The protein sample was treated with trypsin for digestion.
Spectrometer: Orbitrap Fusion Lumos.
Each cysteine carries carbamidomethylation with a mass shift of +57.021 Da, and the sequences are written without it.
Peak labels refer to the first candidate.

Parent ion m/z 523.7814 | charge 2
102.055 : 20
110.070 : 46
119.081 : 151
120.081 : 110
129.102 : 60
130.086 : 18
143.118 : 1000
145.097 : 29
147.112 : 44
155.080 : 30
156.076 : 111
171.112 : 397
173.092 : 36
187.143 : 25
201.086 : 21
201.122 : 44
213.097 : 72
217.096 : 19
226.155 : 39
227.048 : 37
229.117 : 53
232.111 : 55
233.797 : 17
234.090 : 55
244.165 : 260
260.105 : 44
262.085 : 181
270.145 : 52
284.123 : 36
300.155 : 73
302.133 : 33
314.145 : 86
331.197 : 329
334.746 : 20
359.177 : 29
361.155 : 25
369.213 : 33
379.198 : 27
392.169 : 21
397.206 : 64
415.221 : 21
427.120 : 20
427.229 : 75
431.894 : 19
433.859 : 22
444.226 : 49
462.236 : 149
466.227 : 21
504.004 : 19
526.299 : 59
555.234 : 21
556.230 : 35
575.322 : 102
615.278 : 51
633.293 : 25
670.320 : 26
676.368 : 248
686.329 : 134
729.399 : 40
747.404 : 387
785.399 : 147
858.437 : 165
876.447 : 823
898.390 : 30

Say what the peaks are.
[(147.112, "y1"), (244.165, "y2"), (331.197, "y3"), (462.236, "y4"), (575.322, "y5"), (676.368, "y6"), (747.404, "y7"), (876.447, "y8"), (171.112, "b2"), (300.155, "b3"), (129.102, "y1-H2O"), (130.086, "y1-NH3"), (226.155, "y2-H2O"), (444.226, "y4-H2O"), (729.399, "y7-H2O"), (858.437, "y8-H2O"), (143.118, "a2"), (145.097, "AT-CO internal"), (155.080, "AT-H2O internal"), (173.092, "AT internal"), (201.086, "EA internal"), (201.122, "VE-CO internal"), (229.117, "VE internal"), (284.123, "EAT-H2O internal"), (302.133, "EAT internal"), (102.055, "E immonium")]

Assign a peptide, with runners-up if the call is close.
AVEATLMSPK (99%)